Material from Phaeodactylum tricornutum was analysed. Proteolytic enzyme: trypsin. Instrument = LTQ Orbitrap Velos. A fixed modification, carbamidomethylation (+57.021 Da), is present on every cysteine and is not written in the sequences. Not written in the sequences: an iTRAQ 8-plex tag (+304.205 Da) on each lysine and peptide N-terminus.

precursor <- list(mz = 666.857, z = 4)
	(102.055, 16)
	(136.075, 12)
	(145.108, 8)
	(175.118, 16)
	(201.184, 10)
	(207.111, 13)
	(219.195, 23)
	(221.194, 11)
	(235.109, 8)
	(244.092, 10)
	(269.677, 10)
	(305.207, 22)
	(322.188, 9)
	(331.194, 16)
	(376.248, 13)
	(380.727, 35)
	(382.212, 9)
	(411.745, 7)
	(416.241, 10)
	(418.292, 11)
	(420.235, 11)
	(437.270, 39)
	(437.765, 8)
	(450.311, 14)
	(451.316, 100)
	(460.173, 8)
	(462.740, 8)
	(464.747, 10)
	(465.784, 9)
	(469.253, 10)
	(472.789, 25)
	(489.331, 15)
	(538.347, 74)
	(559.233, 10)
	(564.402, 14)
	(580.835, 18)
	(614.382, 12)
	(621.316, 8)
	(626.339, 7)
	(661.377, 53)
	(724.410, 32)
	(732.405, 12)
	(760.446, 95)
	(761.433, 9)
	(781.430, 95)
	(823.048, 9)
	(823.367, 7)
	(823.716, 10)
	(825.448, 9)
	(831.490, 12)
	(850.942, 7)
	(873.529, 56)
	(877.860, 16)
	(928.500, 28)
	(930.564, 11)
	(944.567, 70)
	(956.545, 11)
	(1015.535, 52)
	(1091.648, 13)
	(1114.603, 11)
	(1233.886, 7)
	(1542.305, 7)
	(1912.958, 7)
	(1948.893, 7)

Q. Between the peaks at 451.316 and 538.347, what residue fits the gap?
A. The gap equals 87.031 and corresponds to serine (S), which has a residue mass of 87.032.

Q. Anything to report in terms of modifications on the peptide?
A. No, there is none to report.

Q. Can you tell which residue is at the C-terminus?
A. The residue is lysine (K).

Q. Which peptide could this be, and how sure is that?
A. AIGDVLAFSAGDEVSFGGESK
Chance of being right: 0.99

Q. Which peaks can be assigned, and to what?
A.
  451.316 y1
  538.347 y2
  269.677 y2²⁺
  724.410 y4
  781.430 y5
  928.500 y6
  1015.535 y7
  1114.603 y8
  376.248 b1
  489.331 b2
  661.377 b4
  760.446 b5
  873.529 b6
  944.567 b7
  382.212 y5-H2O²⁺
  244.092 internal AGD
  102.055 immonium E